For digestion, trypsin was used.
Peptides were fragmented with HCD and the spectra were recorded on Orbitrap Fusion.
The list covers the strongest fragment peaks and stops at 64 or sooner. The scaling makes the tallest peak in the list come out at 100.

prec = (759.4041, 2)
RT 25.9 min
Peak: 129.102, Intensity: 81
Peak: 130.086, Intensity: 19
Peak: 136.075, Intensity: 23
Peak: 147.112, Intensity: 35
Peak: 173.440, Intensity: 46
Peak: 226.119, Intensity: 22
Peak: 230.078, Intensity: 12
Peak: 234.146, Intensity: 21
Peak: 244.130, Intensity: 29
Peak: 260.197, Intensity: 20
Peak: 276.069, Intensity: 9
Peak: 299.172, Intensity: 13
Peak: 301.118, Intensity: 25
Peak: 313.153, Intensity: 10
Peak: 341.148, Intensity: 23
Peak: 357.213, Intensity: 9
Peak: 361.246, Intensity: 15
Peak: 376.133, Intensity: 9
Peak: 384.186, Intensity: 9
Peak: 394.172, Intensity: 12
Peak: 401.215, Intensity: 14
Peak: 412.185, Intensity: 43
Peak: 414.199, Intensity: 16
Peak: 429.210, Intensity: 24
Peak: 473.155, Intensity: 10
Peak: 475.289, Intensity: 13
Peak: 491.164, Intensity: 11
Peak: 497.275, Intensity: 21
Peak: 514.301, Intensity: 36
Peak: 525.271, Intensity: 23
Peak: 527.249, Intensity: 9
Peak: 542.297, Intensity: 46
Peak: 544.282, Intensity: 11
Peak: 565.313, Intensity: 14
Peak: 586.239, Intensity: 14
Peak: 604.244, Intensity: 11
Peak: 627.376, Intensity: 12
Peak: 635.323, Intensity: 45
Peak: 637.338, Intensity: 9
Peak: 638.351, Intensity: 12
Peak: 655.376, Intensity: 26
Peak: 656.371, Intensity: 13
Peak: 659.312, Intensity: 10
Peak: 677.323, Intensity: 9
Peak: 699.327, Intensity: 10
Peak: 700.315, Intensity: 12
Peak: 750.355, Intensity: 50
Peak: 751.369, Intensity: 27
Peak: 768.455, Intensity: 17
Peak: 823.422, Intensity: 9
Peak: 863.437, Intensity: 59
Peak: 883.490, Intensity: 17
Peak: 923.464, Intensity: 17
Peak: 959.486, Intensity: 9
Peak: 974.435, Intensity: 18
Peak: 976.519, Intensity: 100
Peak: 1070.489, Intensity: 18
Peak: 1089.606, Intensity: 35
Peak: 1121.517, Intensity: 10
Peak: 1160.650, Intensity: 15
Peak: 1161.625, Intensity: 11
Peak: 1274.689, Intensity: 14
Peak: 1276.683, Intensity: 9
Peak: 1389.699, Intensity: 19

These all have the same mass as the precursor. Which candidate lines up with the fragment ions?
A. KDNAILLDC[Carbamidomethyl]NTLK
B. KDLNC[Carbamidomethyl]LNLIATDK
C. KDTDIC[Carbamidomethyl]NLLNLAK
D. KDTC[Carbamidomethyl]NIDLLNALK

Best fit: A

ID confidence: firm
Identified fragments:
ion	m/z
y1-H2O	129.102
y1-NH3	130.086
y1	147.112
b2-H2O	226.119
DN internal	230.078
b2	244.130
y2	260.197
NAI internal	299.172
DNA internal	301.118
b3-NH3	341.148
y3	361.246
C[Carbamidomethyl]NT internal	376.133
a4	401.215
b4-NH3	412.185
DNAI internal	414.199
b4	429.210
y4	475.289
a5	514.301
b5-NH3	525.271
b5	542.297
y5	635.323
b6-NH3	638.351
b6	655.376
y6	750.355
b7	768.455
y7	863.437
b8	883.490
y8-NH3	959.486
y8	976.519
y9	1089.606
y10	1160.650
y11	1274.689
y12	1389.699